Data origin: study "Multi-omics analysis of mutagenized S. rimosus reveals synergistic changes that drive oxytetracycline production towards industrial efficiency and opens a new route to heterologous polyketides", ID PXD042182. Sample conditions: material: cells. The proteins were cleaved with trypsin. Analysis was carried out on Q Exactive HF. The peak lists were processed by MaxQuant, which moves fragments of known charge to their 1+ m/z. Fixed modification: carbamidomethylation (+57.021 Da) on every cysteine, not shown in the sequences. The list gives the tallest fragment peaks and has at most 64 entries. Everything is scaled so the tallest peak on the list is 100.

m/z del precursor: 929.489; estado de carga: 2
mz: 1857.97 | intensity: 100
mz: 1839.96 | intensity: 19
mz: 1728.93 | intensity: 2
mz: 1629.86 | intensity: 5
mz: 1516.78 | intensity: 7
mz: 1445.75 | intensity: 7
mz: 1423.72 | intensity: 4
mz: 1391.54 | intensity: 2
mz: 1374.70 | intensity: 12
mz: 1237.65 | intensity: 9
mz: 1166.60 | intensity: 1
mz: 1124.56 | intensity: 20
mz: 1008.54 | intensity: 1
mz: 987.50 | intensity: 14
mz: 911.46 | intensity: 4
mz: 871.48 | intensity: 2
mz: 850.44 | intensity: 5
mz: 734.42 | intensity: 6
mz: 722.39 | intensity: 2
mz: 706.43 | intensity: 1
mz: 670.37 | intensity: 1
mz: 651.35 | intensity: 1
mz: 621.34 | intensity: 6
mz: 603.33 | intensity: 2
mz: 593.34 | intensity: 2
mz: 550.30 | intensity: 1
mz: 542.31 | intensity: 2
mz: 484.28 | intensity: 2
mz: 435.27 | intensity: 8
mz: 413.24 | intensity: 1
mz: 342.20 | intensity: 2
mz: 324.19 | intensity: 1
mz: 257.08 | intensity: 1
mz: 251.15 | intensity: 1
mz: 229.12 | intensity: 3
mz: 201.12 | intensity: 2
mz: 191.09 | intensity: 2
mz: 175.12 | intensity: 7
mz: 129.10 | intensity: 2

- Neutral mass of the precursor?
  Taking the proton mass 1.00728 off the m/z and then multiplying by 2 gives 1856.963 Da.

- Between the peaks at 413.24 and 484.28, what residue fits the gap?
  Gap: 71.04 | Match: alanine (A) | Residue mass: 71.04

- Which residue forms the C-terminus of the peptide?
  R (arginine).

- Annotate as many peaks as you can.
  175.12 → y1
435.27 → y3
550.30 → y4
651.35 → y5
722.39 → y6
850.44 → y7
987.50 → y8
1124.56 → y9
1237.65 → y10
1374.70 → y11
1445.75 → y12
1516.78 → y13
1629.86 → y14
1728.93 → y15
229.12 → b2
342.20 → b3
413.24 → b4
484.28 → b5
621.34 → b6
734.42 → b7
871.48 → b8
1008.54 → b9
1423.72 → b13
324.19 → b3-H2O
603.33 → b6-H2O
201.12 → a2
593.34 → a6
706.43 → a7
1857.97 → precursor
251.15 → int. HL

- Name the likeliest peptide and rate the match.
  EVLAAHLHHQATDFLR (99%)

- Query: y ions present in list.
  y1, y3, y4, y5, y6, y7, y8, y9, y10, y11, y12, y13, y14 and y15.

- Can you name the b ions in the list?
  b2, b3, b4, b5, b6, b7, b8, b9 and b13.

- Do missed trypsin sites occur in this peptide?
  Zero missed sites.

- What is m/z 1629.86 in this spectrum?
  You are looking at y14 at m/z 1629.86, which corresponds to the last 14 residues (LAAHLHHQATDFLR), charge 1+.